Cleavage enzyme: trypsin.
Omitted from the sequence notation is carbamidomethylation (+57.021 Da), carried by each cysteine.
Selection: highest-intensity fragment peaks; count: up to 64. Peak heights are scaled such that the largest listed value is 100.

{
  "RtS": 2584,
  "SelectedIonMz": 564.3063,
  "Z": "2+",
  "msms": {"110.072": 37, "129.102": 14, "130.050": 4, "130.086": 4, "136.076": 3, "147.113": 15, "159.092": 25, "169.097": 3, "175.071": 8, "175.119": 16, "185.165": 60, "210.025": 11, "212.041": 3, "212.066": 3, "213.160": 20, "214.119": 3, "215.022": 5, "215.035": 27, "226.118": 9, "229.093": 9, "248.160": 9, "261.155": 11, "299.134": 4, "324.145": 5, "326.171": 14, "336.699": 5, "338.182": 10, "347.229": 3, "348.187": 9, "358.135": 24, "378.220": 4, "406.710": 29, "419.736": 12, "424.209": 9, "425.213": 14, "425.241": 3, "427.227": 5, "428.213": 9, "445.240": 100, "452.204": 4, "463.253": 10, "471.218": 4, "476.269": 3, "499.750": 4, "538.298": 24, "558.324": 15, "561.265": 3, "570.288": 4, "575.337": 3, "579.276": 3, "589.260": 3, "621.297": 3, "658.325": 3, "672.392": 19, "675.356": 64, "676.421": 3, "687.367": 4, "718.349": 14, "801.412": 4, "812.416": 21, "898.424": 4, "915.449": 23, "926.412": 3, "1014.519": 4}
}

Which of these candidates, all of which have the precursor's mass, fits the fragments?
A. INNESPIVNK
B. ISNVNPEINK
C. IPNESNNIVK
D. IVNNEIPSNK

Answer: D

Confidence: 0.99
Annotation: 129.102 = y1-H2O | 130.086 = y1-NH3 | 147.113 = y1 | 185.165 = a2 | 213.160 = b2 | 261.155 = y2 | 299.134 = int PSN | 348.187 = y3 | 358.135 = int NNE | 427.227 = y4-H2O | 428.213 = y4-NH3 | 445.240 = y4 | 471.218 = int NNEI | 558.324 = y5 | 570.288 = b5 | 687.367 = y6 | 801.412 = y7 | 898.424 = y8-NH3 | 915.449 = y8 | 1014.519 = y9
Likely interfering peptide: GAWHHISYR (2+, m/z 563.78): 175.119 = y1 | 338.182 = y2 | 425.213 = y3 | 452.204 = b4 | 538.298 = y4 | 589.260 = b5 | 675.356 = y5 | 812.416 = y6